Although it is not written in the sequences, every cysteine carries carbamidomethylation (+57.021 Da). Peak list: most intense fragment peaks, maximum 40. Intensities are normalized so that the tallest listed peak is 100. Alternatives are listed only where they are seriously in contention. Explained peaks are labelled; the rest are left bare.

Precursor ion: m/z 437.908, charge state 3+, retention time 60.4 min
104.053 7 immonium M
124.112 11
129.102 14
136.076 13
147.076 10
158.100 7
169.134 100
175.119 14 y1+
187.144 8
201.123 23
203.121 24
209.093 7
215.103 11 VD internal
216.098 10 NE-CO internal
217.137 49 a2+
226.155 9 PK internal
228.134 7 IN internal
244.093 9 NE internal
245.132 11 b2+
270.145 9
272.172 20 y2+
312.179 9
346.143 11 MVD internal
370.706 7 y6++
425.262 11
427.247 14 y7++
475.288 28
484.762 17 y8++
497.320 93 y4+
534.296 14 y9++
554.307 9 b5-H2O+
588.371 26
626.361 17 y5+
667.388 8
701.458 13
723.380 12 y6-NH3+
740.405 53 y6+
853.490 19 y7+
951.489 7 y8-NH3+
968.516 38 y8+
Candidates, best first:
  LMVDINEPKPR (99%)
Mods: none
Formula: C57H98N16O17S
Theoretical neutral mass: 1310.7017 Da
Matched intensity: 59%
Source protein: Methionine--tRNA ligase (metG, A0ABN0BCT8)
Order taken from the database: L1-M2, P8-K9

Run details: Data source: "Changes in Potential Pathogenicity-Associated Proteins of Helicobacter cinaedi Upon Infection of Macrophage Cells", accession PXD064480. Derived from Helicobacter cinaedi CCUG 18818 = ATCC BAA-847. The sample: strain: ATCC BAA-847. Proteins were cut into peptides with trypsin. These spectra were measured on Q Exactive HF.